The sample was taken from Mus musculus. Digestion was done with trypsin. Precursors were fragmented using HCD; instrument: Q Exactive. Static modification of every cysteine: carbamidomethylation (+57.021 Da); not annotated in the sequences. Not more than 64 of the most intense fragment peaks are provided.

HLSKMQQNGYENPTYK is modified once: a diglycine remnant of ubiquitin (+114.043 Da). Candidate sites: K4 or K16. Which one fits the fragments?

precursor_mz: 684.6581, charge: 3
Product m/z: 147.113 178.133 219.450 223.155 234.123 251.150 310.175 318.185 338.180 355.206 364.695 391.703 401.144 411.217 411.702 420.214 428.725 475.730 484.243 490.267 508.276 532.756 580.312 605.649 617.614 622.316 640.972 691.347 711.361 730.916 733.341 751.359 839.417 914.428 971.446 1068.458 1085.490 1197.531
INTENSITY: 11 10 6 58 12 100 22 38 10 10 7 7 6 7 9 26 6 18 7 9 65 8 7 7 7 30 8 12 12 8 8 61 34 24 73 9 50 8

A fit to y4 at 508.276, y6 at 751.359 and y8 at 971.446 is obtained with K4 and not with K16. It sits on K4: HLSK[GG]MQQNGYENPTYK.

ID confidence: high, 99%
Fragment ions:
147.11	y1
223.16	a2
251.15	b2
310.18	y2
338.18	b3
411.22	y3
411.70	b6-17(2+)
420.21	b6(2+)
475.73	b7-17(2+)
484.24	b7(2+)
490.27	y4-18
508.28	y4
532.76	b8-17(2+)
580.31	b4
622.32	y5
711.36	b5
733.34	y6-18
751.36	y6
839.42	b6
914.43	y7
971.45	y8
1068.46	y9-17
1085.49	y9